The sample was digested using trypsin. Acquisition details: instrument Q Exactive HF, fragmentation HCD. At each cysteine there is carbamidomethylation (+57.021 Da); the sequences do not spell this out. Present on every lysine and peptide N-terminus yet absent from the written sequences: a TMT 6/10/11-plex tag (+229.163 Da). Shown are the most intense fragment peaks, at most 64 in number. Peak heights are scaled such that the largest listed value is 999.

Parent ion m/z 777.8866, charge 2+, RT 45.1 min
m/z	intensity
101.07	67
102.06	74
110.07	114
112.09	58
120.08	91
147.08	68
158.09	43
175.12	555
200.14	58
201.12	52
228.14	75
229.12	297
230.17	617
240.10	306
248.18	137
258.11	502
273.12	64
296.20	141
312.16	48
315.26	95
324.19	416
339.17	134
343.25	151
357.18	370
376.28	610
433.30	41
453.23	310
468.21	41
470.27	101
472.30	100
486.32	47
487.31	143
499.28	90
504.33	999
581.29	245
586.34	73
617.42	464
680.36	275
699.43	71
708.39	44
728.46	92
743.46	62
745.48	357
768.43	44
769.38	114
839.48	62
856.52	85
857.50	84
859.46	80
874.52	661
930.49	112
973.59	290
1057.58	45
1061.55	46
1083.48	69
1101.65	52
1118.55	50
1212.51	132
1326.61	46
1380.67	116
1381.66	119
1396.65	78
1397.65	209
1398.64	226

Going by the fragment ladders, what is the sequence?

In neutral form, the 2+ precursor at m/z 777.8866 has a mass of 1553.759 Da.

y series read C-terminus first; origin at water plus a proton (19.018):
y1 175.12: +156.10 = R
y? 1083.48: +908.36 = residues left unassigned
y? 1212.51: +129.03 = E
Beyond the last y ion, up to the whole peptide (MH+): 342.26 = L/I with the terminal +229.16

b series read N-terminus first; origin at a proton (1.007):
b1 343.25: +342.24 = L/I with the terminal +229.16
b2 472.30: +129.05 = E
b3 586.34: +114.04 = N
b4 699.43: +113.09 = L/I
b5 859.46: +160.03 = C(+57.02)
b6 930.49: +71.03 = A
b7 1061.55: +131.06 = M
b8 1118.55: +57.00 = G
From the end of the b ladder to the whole peptide (MH+, less water): 418.21 = residues left unassigned

Between the cleavages of b 1118.55 and y 175.12, by the precursor mass: 262.10 = a gap (could be D + F, in either order)

That gives LENLCAMG<262.10>R; these steps do not settle the rest. L is written for L/I.

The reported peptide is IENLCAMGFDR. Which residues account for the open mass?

The gap of 262.10 is FD, calculated 262.095.
The whole peptide comes to 1553.753 Da, against 1553.759 measured.

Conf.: 99%
Annotated peaks:
175.12 y1
1083.48 y9
1212.51 y10
343.25 b1
472.30 b2
586.34 b3
699.43 b4
859.46 b5
930.49 b6
1061.55 b7
1118.55 b8
1380.67 b10
158.09 y1-17
273.12 y2-17
315.26 a1
769.38 precursor-17^2
102.06 Imm-E
112.09 Imm-R-17
120.08 Imm-F
230.17 intact tag
1381.66 b10 iso1